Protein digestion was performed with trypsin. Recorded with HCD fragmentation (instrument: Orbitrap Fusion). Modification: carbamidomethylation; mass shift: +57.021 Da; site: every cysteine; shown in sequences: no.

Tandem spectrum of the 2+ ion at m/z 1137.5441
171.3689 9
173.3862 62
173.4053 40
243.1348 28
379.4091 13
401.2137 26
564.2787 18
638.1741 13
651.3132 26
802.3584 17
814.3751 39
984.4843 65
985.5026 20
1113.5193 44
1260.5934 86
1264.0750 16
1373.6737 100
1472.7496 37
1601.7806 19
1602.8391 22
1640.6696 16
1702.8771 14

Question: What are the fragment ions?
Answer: {"401.2137": "y_3+", "564.2787": "y_4+", "651.3132": "y_5+", "814.3751": "y_6+", "984.4843": "y_8+", "1113.5193": "y_9+", "1260.5934": "y_10+", "1373.6737": "y_11+", "1472.7496": "y_12+", "1601.7806": "y_13+", "243.1348": "b_2+", "802.3584": "b_7+"}

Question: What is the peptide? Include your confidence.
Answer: LEVDDTEVLFEGLYSYPER
Match probability: 0.99